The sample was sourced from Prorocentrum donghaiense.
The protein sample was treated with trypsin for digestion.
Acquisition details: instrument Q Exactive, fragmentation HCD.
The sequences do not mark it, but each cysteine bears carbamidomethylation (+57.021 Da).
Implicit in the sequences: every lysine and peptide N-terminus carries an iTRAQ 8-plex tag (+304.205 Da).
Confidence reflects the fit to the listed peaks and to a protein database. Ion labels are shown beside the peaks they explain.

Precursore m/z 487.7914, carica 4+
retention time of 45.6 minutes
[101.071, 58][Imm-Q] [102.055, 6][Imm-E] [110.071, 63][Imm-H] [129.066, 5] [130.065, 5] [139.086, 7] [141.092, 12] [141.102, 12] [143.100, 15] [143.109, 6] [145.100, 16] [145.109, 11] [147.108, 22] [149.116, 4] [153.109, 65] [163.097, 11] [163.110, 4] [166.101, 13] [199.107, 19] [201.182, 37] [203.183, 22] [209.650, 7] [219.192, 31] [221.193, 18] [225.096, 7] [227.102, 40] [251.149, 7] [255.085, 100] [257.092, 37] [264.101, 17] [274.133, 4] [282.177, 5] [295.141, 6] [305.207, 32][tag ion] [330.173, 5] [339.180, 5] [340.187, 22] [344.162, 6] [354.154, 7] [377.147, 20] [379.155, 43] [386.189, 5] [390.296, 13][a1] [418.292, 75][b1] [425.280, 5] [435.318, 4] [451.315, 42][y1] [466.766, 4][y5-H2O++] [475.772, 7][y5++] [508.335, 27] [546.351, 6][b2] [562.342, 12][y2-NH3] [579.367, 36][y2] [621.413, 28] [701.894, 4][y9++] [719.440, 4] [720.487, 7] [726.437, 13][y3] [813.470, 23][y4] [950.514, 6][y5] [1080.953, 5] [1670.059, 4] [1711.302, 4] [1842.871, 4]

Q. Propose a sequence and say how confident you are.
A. LQPELLHSFQK (0.99)

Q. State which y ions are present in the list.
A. y1, y2, y3, y4, y5 and y9.